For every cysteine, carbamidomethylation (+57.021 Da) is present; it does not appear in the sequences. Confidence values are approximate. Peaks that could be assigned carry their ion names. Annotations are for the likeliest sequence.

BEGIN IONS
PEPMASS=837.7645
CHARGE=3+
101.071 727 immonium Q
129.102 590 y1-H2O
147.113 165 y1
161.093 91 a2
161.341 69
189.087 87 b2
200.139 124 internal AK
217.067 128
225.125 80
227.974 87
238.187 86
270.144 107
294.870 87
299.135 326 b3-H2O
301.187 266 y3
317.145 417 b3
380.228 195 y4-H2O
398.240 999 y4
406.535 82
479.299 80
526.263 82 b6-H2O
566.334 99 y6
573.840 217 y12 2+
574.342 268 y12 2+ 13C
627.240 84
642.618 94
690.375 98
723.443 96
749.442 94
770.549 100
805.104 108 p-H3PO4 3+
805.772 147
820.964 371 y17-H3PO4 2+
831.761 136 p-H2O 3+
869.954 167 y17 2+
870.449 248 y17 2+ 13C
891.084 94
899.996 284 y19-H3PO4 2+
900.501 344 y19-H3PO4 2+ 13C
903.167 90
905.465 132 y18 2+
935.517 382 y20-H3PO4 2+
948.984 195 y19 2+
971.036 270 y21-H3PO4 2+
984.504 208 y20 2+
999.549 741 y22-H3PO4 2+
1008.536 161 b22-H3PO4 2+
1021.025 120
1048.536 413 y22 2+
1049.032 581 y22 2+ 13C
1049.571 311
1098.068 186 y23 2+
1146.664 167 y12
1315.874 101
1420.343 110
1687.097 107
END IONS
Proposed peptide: TSQVGAASAPAKES[+79.9663]PRKGAAPAPPGK - secure, 99%
Modifications: phosphorylation on S14; Chemical formula: C104H176N33O37P; Calculated mass: 2510.2643 Da; Cleavages seen: 12 of 25; Protein's organism: Homo sapiens; Observed mass: 2510.272 Da; Order not shown by the fragments: T1-S2, G5-A6, P10-S14, P15-A20, P21-A22, P24-G25

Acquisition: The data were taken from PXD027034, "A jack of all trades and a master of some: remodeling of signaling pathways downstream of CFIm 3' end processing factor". The origin of the sample is Homo sapiens. Recorded for this sample: material: cultured cells (cell line). Instrument | Q Exactive HF.